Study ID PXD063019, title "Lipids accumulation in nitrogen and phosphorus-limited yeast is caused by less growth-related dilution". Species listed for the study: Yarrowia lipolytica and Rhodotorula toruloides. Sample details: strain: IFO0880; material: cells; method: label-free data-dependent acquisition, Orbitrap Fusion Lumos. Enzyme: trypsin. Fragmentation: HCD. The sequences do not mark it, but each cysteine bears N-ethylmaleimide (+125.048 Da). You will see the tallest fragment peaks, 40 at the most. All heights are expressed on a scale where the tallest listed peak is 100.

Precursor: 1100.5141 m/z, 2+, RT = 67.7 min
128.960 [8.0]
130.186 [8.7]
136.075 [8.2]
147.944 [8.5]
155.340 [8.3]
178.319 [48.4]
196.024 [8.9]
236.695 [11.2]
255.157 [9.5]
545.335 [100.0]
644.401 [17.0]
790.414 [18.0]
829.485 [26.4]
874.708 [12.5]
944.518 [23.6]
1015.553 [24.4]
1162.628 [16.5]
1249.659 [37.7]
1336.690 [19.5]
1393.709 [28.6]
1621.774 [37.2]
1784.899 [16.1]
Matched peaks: 545.335 (y5); 644.401 (y6 +V); 829.485 (y8 +GQ); 944.518 (y9 +D); 1015.553 (y10 +A); 1162.628 (y11 +F); 1249.659 (y12 +S); 1336.690 (y13 +S); 1393.709 (y14 +G); 1621.774 (y15 +C); 136.075 (imm(Y))
Likeliest peptide: GAISSYCGSSFADGQVPSTLK (99%)
Theoretical neutral mass: 2199.0154 Da
Error: -0.8 ppm
Bonds covered: 10 of 20
Measured neutral mass: 2199.014 Da
Peptide ends: one end was not made by the enzyme